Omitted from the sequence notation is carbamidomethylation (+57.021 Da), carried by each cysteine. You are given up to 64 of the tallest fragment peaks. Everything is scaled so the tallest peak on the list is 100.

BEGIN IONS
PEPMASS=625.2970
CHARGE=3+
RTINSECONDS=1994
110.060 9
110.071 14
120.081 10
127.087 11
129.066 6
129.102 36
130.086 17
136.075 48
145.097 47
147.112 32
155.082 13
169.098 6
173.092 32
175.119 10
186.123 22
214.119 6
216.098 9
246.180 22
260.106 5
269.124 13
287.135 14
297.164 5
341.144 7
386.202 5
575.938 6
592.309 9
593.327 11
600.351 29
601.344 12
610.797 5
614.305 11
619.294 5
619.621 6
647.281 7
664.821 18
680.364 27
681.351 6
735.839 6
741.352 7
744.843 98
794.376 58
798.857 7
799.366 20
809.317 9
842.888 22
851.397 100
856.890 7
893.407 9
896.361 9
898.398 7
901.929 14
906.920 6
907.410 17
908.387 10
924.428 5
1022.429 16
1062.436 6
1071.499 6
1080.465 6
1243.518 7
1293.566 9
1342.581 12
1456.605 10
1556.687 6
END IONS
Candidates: {"ATNVCTRFEDSPSYVK": "very high"}
Matched intensity: 73%
Assigned peaks: {"imm. F": 120.081, "y1-H2O": 129.102, "y1-NH3": 130.086, "imm. Y": 136.075, "a2": 145.097, "y1": 147.112, "b2-H2O": 155.082, "b2": 173.092, "NV-CO internal": 186.123, "NV internal": 214.119, "TN internal": 216.098, "y2": 246.180, "VC internal": 260.106, "b3-H2O": 269.124, "b3": 287.135, "y5++": 297.164, "b4": 386.202, "y5": 593.327, "y10++": 614.305, "prec-H2O+++": 619.294, "prec-NH3+++": 619.621, "b6": 647.281, "y11++": 664.821, "y6": 680.364, "y12-H2O++": 735.839, "y12++": 744.843, "y13++": 794.376, "y14-NH3++": 842.888, "y14++": 851.397, "y15-NH3++": 893.407, "y15++": 901.929, "y8-NH3": 907.410, "y8": 924.428, "y9": 1071.499}

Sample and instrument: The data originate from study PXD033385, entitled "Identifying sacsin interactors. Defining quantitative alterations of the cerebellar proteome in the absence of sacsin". The study's record names Homo sapiens and Mus musculus. Sample details: strain: C57BL/6; material: cerebellum; genotype: Sacs knockout; extract: whole tissue lysate (8 M urea); method: Orbitrap Exploris 480. Protein cleavage by trypsin. Precursor fragmentation: HCD.